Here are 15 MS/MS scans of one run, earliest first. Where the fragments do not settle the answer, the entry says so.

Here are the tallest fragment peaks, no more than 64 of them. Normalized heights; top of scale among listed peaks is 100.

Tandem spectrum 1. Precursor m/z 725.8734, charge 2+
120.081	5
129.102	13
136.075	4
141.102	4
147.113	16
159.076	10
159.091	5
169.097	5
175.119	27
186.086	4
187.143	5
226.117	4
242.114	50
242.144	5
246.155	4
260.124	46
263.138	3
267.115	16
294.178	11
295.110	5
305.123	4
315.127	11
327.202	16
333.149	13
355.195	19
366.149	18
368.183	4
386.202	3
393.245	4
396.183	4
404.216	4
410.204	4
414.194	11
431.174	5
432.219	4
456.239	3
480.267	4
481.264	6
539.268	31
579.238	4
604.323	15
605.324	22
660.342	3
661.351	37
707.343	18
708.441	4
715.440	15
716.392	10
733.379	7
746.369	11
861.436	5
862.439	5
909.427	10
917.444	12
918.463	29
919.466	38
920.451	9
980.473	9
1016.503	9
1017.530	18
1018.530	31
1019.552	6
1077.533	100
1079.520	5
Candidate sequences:
1) SATLPAYSQQVER at M+1 (99%)
Peak labels: y1 = 175.12; y6 = 746.37; y7 = 909.43; y8 = 980.47; y9 = 1077.53; y9^2 = 539.27; b2 = 159.08; b3 = 260.12; b9 = 919.47; y3-17 = 386.20; b3-18 = 242.11; b4-18 = 355.20; int. PA-28 = 141.10; int. PA = 169.10; imm Y = 136.08

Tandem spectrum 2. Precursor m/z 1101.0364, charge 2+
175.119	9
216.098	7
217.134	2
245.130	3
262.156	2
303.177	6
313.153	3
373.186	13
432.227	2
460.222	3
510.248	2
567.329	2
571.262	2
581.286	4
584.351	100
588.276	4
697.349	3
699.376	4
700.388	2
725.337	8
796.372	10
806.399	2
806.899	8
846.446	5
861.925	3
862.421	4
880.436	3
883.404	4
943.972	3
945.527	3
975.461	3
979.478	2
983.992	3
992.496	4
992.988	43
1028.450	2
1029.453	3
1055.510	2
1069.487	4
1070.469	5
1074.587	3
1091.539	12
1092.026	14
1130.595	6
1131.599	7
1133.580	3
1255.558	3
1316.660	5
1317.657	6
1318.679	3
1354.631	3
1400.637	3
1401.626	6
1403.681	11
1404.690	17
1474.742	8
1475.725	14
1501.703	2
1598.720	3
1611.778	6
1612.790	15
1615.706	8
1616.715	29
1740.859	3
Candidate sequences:
1) TNPFQHASGEGGAVFDPAIQR at M+2 (99%)
Peak labels: y1 = 175.12; y2 = 303.18; y5 = 584.35; y6 = 699.38; y7 = 846.45; y8 = 945.53; y11 = 1130.60; y13 = 1316.66; y14 = 1403.68; y15 = 1474.74; y16 = 1611.78; y16^2 = 806.40; y18^2 = 943.97; y19^2 = 992.50; b2 = 216.10; b3 = 313.15; b4 = 460.22; b5 = 588.28; b6 = 725.34; b7 = 796.37; b8 = 883.40; b10 = 1069.49; b16 = 1615.71; y5-17 = 567.33; y17-17^2 = 861.93; a4 = 432.23; int. PF-28 = 217.13; int. PF = 245.13; int. PFQ = 373.19; int. PFQH = 510.25; int. PFQHA = 581.29; y16^2 iso1 = 806.90; y17-17^2 iso1 = 862.42; y11 iso1 = 1131.60; y13 iso1 = 1317.66; y14 iso1 = 1404.69; y16 iso1 = 1612.79; b16 iso1 = 1616.72

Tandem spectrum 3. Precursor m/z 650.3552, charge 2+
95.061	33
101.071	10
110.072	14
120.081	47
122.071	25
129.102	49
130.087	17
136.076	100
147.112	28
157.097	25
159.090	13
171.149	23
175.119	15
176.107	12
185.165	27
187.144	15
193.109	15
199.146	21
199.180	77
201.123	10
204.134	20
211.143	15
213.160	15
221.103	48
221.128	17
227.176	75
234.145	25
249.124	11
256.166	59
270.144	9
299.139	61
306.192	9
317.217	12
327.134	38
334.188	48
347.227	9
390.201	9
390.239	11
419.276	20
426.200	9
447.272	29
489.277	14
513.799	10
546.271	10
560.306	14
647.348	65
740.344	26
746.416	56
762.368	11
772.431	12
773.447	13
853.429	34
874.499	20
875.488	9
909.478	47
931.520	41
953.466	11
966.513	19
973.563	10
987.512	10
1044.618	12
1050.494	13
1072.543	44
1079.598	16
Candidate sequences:
1) LLYYVSAVGASR at M+1 (90%)
Peak labels: y1 = 175.12; y5 = 489.28; y7 = 647.35; y8 = 746.42; y9 = 909.48; y10 = 1072.54; b2 = 227.18; b3 = 390.24; a2 = 199.18; int. YYV = 426.20; imm Y = 136.08

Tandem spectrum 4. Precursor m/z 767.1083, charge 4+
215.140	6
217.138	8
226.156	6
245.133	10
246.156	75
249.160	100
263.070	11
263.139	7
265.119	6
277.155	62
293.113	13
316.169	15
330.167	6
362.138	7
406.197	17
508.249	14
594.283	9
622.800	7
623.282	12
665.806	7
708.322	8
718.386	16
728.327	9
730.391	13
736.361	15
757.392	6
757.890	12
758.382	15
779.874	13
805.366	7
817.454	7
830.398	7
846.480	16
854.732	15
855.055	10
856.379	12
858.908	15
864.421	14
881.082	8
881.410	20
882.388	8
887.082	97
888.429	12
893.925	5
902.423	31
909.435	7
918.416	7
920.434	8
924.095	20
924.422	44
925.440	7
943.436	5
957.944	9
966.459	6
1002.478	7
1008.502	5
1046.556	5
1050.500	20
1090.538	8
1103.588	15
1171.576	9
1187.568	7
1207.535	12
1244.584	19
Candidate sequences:
1) IYEPPKNC(+57.02)MQSGTSNIGHWQIDFDAR at M+1 (99%)
Peak labels: y2 = 246.16; y4 = 508.25; y5 = 623.28; y6 = 736.36; y7 = 864.42; y8 = 1050.50; y9 = 1187.57; y9^2 = 594.28; y10 = 1244.58; y10^2 = 622.80; y13^2 = 779.87; y14^2 = 830.40; y15^2 = 858.91; y16^2 = 902.42; y17^2 = 966.46; y22^3 = 854.73; y23^3 = 887.08; b2 = 277.16; b3 = 406.20; b8 = 1002.48; y17-17^2 = 957.94; b11-18^2 = 665.81; a2 = 249.16; int. PK = 226.16; int. YE-28 = 265.12; int. YE = 293.11; int. PPKNC(+57.02)M = 728.33

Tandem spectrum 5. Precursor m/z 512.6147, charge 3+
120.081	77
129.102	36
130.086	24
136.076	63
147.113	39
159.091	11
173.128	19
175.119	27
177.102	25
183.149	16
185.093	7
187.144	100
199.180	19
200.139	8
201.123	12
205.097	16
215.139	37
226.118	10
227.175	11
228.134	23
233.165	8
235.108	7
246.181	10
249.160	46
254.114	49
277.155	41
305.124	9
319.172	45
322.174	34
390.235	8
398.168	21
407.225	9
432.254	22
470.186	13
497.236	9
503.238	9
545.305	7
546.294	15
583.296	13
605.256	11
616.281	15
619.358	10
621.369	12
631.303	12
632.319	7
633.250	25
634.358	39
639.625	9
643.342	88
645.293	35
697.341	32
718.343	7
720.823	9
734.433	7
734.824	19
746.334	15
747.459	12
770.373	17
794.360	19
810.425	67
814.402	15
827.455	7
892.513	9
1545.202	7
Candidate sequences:
1) GFVQIYALPNGEVK at M+1 (99%)
Peak labels: y1 = 147.11; y2 = 246.18; y5 = 546.29; y6 = 643.34; y6^2 = 322.17; y8 = 827.46; b2 = 205.10; b5 = 545.31; y1-18 = 129.10; y1-17 = 130.09; a2 = 177.10; int. PNGE = 398.17; int. PNGEV = 497.24; imm F = 120.08; imm Y = 136.08

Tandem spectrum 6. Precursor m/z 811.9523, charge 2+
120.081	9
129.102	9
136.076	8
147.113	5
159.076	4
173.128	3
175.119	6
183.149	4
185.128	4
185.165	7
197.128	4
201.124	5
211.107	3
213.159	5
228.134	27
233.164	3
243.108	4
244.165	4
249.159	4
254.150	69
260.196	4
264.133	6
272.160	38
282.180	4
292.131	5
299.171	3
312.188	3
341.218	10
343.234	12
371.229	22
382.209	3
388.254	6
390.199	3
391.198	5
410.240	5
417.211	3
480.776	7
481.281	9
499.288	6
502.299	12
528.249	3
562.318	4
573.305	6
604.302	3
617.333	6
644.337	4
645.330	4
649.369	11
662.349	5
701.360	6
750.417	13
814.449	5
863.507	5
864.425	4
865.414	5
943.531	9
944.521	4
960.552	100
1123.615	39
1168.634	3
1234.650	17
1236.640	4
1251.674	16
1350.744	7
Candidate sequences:
1) ASIVQYPLTFNQLK at M+1 (99%)
Peak labels: y1 = 147.11; y2 = 260.20; y3 = 388.25; y4 = 502.30; y5 = 649.37; y6 = 750.42; y7 = 863.51; y8 = 960.55; y8^2 = 480.78; y9 = 1123.62; y9^2 = 562.32; y10 = 1251.67; y11 = 1350.74; b2 = 159.08; b3 = 272.16; b4 = 371.23; b5 = 499.29; b6 = 662.35; b11 = 1234.65; y1-18 = 129.10; y8-17 = 943.53; y10-18^2 = 617.33; b3-18 = 254.15; b5-18 = 481.28; b6-18 = 644.34; b6-17 = 645.33; a3 = 244.17; a4 = 343.23; int. SI-28 = 173.13; int. IV-28 = 185.17; int. SI = 201.12; int. IV = 213.16; int. VQ = 228.13; int. NQ = 243.11; int. QY-28 = 264.13; int. QY = 292.13; int. IVQ = 341.22; int. VQY = 391.20; int. PLTFN = 573.31; int. PLTFNQ = 701.36; imm F = 120.08; imm Y = 136.08

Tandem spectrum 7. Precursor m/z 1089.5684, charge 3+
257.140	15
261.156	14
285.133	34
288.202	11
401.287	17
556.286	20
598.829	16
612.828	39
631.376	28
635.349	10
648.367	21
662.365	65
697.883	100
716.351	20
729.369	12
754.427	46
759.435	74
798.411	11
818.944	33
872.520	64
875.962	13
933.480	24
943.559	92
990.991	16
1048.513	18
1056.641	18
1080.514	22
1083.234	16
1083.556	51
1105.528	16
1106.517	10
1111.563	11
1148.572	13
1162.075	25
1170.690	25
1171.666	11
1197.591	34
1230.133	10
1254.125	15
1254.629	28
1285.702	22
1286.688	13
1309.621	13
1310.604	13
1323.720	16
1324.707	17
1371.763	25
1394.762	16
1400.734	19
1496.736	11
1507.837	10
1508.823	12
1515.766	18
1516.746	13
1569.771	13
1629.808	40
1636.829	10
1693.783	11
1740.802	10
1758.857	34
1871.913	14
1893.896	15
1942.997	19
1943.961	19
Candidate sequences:
1) KAC(+57.02)EARPGLQLVAIENDDDNLAIQTELIR at M+1 (99%)
Peak labels: y2 = 288.20; y3 = 401.29; y5 = 631.38; y6 = 759.44; y7 = 872.52; y8 = 943.56; y9 = 1056.64; y10 = 1170.69; y11 = 1285.70; y12 = 1400.73; y13 = 1515.77; y14 = 1629.81; y15 = 1758.86; y16 = 1871.91; b6 = 716.35; b10 = 1111.56; b10^2 = 556.29; b11^2 = 612.83; b12 = 1323.72; b12^2 = 662.37; b13 = 1394.76; b13^2 = 697.88; b14 = 1507.84; b14^2 = 754.43; b15^2 = 818.94; b16^2 = 875.96; b17^2 = 933.48; b18^2 = 990.99; b19^2 = 1048.51; b20^2 = 1105.53; b21^2 = 1162.08; b22^2 = 1197.59; b23^2 = 1254.13; prec-18^3 = 1083.23; prec-17^3 = 1083.56; b23^2 iso1 = 1254.63

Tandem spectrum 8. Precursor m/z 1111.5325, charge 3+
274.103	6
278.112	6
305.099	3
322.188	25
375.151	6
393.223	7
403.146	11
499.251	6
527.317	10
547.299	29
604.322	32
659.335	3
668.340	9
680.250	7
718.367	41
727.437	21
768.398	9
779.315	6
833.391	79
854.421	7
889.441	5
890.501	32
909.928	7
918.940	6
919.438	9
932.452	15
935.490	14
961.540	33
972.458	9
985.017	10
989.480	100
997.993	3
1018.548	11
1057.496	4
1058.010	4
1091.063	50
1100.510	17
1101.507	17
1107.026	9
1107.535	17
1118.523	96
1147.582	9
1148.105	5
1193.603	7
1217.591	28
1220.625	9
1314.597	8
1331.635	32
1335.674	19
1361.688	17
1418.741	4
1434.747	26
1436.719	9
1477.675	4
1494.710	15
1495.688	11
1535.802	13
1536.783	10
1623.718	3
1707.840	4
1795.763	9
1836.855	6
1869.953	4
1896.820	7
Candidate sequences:
1) KLGLDSLYAGTTDVTGDEYNVEGVDNGPGAFR at M+2 (99%)
Peak labels: y2 = 322.19; y3 = 393.22; y5 = 547.30; y6 = 604.32; y7 = 718.37; y8 = 833.39; y9 = 932.45; y10 = 989.48; y11 = 1118.52; y12 = 1217.59; y13 = 1331.64; y14 = 1494.71; y15 = 1623.72; y17 = 1795.76; y18 = 1896.82; b5 = 527.32; b7 = 727.44; b8 = 890.50; b9 = 961.54; b10 = 1018.55; b13 = 1335.67; b13^2 = 668.34; b14 = 1434.75; b15 = 1535.80; b15^2 = 768.40; b17 = 1707.84; b17^2 = 854.42; b18 = 1836.86; b18^2 = 918.94; b20^2 = 1057.50; b21^2 = 1107.03; y10-17 = 972.46; y11-18 = 1100.51; y11-17 = 1101.51; y13-17 = 1314.60; y14-17 = 1477.68; b13-18^2 = 659.34; b18-18^2 = 909.93; int. TGD = 274.10; int. YN = 278.11; int. GTTD = 375.15; int. TGDE = 403.15; b18^2 iso1 = 919.44; b21^2 iso1 = 1107.54

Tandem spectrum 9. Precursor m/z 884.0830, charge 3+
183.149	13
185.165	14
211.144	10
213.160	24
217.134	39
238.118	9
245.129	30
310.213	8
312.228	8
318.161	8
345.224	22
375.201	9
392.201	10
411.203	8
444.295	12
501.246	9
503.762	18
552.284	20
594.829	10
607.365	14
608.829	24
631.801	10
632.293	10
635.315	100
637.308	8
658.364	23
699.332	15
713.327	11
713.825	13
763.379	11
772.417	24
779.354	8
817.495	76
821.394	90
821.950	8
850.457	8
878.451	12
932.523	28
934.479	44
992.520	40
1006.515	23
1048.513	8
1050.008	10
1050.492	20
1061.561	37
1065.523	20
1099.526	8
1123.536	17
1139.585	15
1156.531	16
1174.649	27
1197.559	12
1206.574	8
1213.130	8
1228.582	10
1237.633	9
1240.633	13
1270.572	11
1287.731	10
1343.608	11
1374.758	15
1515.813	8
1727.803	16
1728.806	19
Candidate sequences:
1) GTPFFGGEKPGMVDYMIWPYAER at M+2 (99%)
Peak labels: y3 = 375.20; y5 = 635.32; y5^2 = 318.16; y6 = 821.39; y6^2 = 411.20; y7 = 934.48; y8 = 1065.52; y9 = 1228.58; y10 = 1343.61; y14 = 1727.80; y18^2 = 1050.01; y19^2 = 1123.54; b12 = 1206.57; y8-17 = 1048.51; y11-17^2 = 713.33; b3-18 = 238.12; b10-17^2 = 501.25; int. PFF = 392.20; y11-17^2 iso1 = 713.83; y14 iso1 = 1728.81

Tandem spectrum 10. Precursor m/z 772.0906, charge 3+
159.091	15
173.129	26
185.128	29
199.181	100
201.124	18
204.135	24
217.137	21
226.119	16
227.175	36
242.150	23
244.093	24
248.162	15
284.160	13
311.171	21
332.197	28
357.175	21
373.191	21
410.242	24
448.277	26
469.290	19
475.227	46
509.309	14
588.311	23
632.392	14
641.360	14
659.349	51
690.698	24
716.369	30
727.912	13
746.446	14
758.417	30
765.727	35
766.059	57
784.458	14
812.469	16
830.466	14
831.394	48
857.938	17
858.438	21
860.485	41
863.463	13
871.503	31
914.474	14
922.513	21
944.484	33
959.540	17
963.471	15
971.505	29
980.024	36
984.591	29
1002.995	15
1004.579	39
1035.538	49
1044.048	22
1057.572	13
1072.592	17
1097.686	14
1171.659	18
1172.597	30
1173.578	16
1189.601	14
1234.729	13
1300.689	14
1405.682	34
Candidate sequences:
1) LLQDFELGYHLLLVGNQGVGK at M+1 (99%)
Peak labels: y2 = 204.14; y7 = 659.35; y8 = 758.42; y9 = 871.50; y10 = 984.59; y12 = 1234.73; y14^2 = 727.91; y15^2 = 784.46; y17^2 = 922.51; y18^2 = 980.02; y19^2 = 1044.05; b2 = 227.18; y18-17^2 = 971.51; y19-17^2 = 1035.54; a2 = 199.18

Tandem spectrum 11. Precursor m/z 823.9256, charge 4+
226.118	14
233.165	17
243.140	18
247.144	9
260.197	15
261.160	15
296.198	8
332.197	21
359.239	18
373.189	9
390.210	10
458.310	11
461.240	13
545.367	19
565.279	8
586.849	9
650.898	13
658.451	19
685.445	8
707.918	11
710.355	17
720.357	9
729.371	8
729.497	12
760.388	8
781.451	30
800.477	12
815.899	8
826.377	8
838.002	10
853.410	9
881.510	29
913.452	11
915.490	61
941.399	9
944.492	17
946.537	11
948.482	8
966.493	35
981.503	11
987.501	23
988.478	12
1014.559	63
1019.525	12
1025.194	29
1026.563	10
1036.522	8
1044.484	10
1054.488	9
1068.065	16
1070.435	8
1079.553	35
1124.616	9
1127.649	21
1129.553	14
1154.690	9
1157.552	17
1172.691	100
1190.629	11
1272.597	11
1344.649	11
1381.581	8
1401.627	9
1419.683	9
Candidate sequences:
1) AFLELDSHMLDEESLFNKPSGTTAITALIK at M+1 (99%)
Peak labels: y2 = 260.20; y5 = 545.37; y6 = 658.45; y7 = 729.50; y12 = 1172.69; y12^2 = 586.85; y13^2 = 650.90; y14^2 = 707.92; y15^2 = 781.45; y16^2 = 838.00; y17^2 = 881.51; y20^2 = 1068.07; y21^2 = 1124.62; y26^3 = 944.49; y27^3 = 987.50; y28^3 = 1025.19; b3 = 332.20; b4 = 461.24; b8 = 913.45; b9 = 1044.48; b10 = 1157.55; b11 = 1272.60; b12 = 1401.63; y12-18 = 1154.69; int. FL-28 = 233.17; int. FL = 261.16

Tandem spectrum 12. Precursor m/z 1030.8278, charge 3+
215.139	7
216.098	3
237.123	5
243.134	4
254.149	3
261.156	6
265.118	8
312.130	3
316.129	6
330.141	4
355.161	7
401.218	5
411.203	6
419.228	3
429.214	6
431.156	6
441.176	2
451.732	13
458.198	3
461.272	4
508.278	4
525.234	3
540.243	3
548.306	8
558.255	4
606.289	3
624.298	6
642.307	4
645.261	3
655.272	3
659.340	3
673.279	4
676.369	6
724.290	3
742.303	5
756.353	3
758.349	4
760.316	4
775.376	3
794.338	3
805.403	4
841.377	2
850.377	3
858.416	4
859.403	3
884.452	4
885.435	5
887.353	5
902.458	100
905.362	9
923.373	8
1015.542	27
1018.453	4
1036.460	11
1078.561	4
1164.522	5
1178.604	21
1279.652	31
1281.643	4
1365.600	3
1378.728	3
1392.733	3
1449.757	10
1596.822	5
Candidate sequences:
1) ELWEDSYIQNSQFGITYLPEQSTVNK at M+1 (90%)
2) ELWEDSYIQN(+0.98)SQFGITYLPEQSTVNK (5%)
Peak labels, assuming the first: y2 = 261.16; y4 = 461.27; y5 = 548.31; y6 = 676.37; y7 = 805.40; y8 = 902.46; y8^2 = 451.73; y9 = 1015.54; y9^2 = 508.28; y10 = 1178.60; y11 = 1279.65; y12 = 1392.73; y13 = 1449.76; y14 = 1596.82; b2 = 243.13; b3 = 429.21; b4 = 558.26; b5 = 673.28; b6 = 760.32; b7 = 923.37; b8 = 1036.46; b9 = 1164.52; b11 = 1365.60; y6-17 = 659.34; y8-18 = 884.45; y8-17 = 885.44; b3-18 = 411.20; b4-18 = 540.24; b5-18 = 655.27; b6-18 = 742.30; b7-18 = 905.36; b8-18 = 1018.45; a2 = 215.14; a3 = 401.22; int. SQ = 216.10; int. TY-28 = 237.12; int. TY = 265.12; int. QNS-18 = 312.13; int. WE = 316.13; int. QNS = 330.14; int. PEQ = 355.16; int. FGIT = 419.23; int. WED = 431.16; int. QNSQ = 458.20; int. PEQSTV = 642.31

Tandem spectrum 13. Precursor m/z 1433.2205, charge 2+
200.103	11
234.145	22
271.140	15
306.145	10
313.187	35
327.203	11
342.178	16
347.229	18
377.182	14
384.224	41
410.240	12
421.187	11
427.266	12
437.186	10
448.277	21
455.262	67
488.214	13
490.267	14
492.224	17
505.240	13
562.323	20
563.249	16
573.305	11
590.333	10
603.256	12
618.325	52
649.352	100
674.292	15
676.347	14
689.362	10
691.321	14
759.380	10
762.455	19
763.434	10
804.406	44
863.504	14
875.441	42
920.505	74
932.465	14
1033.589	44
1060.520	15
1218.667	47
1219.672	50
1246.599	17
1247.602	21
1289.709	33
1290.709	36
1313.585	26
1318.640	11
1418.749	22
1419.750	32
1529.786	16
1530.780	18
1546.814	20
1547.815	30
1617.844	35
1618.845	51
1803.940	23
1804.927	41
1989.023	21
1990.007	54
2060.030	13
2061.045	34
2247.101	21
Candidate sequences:
1) AIQAAYWAGQWAQEAGQLGTISNTLSK at M+2 (65%)
2) AIQAAYWAGQWAQ(+0.98)EAGQLGTISNTLSK at M+1 (25%)
Peak labels, assuming the first: y2 = 234.15; y3 = 347.23; y4 = 448.28; y5 = 562.32; y6 = 649.35; y9 = 920.51; y10 = 1033.59; y12 = 1218.67; y13 = 1289.71; y14 = 1418.75; y15 = 1546.81; y16 = 1617.84; y17 = 1803.94; y20 = 2060.03; b3 = 313.19; b4 = 384.22; b5 = 455.26; b6 = 618.33; b7 = 804.41; b8 = 875.44; b9 = 932.47; b10 = 1060.52; b11 = 1246.60; y15-17 = 1529.79; a5 = 427.27; a6 = 590.33; int. QA = 200.10; int. QAA = 271.14; int. AAY = 306.15; int. AYW = 421.19; int. AAYW = 492.22; y12 iso1 = 1219.67; b11 iso1 = 1247.60; y13 iso1 = 1290.71; y14 iso1 = 1419.75; y15-17 iso1 = 1530.78; y15 iso1 = 1547.82; y16 iso1 = 1618.85; y20 iso1 = 2061.05

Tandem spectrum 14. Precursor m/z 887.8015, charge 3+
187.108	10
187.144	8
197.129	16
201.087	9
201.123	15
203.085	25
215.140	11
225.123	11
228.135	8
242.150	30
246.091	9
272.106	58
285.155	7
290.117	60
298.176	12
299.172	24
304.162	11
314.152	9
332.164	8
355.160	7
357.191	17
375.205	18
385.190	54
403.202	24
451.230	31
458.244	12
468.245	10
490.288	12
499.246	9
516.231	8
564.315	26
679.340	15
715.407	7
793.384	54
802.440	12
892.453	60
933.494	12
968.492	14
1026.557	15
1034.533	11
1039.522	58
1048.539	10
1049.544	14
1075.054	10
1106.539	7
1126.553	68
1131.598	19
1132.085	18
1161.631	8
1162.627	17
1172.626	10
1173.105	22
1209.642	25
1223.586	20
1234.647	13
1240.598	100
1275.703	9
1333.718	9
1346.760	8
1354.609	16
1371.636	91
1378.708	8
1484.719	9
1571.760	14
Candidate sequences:
1) IQGVLN(+0.98)VVSEELHDVPLYYTLEK at M+2 (45%)
Peak labels: y4 = 490.29; y8 = 1026.56; y18^2 = 1075.05; y19^2 = 1131.60; y21^2 = 1209.64; b2 = 242.15; b3 = 299.17; y20-17^2 = 1172.63; b2-17 = 225.12

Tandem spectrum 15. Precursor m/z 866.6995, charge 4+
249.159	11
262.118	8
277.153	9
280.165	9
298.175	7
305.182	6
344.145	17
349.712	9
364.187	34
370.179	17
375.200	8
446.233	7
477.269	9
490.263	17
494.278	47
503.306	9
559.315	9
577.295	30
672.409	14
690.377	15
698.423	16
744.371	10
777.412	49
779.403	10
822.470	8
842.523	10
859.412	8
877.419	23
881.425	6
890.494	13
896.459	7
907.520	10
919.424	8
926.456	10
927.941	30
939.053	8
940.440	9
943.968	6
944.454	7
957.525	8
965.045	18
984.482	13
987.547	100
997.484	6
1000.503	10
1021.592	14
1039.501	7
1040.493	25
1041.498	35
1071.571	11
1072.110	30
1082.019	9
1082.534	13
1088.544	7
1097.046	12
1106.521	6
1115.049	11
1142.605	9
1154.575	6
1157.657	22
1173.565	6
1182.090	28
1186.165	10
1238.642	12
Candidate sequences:
1) LYQVEYAMEAISHAGTC(+57.02)LGILANDGILLAAER at M+1 (85%)
Peak labels: y3 = 375.20; y4 = 446.23; y5 = 559.32; y5^2 = 280.17; y6 = 672.41; y8 = 842.52; y9 = 957.53; y10 = 1071.57; y11 = 1142.61; y23^3 = 779.40; b2 = 277.15; a2 = 249.16

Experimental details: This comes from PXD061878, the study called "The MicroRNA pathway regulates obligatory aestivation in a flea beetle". The sample was obtained from Psylliodes chrysocephalus. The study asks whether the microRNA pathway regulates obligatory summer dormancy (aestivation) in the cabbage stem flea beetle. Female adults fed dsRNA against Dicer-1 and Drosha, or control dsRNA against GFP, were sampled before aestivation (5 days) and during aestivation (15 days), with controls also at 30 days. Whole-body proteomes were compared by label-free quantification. Experimental condition: material: whole body, adult females (pool of 4). Cleavage enzyme: trypsin. Acquisition: HCD on Q Exactive.